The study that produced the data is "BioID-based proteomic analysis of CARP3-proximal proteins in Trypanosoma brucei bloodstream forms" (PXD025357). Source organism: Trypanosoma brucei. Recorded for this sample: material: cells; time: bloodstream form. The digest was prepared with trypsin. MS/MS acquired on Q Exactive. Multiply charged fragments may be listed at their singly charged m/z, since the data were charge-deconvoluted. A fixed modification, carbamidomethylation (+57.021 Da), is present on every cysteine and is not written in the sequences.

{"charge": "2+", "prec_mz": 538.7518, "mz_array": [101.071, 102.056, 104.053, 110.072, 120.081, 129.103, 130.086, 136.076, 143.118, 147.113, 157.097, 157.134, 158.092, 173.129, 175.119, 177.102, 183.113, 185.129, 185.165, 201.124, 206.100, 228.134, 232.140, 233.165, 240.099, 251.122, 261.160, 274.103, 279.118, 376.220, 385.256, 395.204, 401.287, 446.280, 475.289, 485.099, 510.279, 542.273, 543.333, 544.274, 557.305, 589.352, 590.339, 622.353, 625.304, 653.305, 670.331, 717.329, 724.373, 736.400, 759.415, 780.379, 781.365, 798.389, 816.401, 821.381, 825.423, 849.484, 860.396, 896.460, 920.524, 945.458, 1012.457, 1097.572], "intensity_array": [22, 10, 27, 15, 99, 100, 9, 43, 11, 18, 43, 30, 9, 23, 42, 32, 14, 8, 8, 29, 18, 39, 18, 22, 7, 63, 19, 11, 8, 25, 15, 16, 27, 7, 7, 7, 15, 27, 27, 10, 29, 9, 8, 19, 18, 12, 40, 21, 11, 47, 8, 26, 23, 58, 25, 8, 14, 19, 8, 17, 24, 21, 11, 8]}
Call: MFQQFYGR
Conf.: very strong
Other possibilities: n/a
Formula: C50H69N13O12S; Monoisotopic mass: 1075.4909 Da; Intensity explained: 36%; Backbone bonds with an ion: 7 of 7; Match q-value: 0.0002; Source protein: Adenylate kinase (Tb11.02.0990, Q386G1); Taxon: Trypanosoma brucei; Residues whose order the peaks leave open: none
Peak annotations: 101.071 = imm Q | 104.053 = imm M | 120.081 = imm F | 136.076 = imm Y | 158.092 = y1-NH3 | 175.119 = y1 | 232.140 = y2 | 251.122 = a2 | 279.118 = b2 | 395.204 = y3 | 542.273 = y4 | 653.305 = y5-NH3 | 670.331 = y5 | 781.365 = y6-NH3 | 798.389 = y6 | 945.458 = y7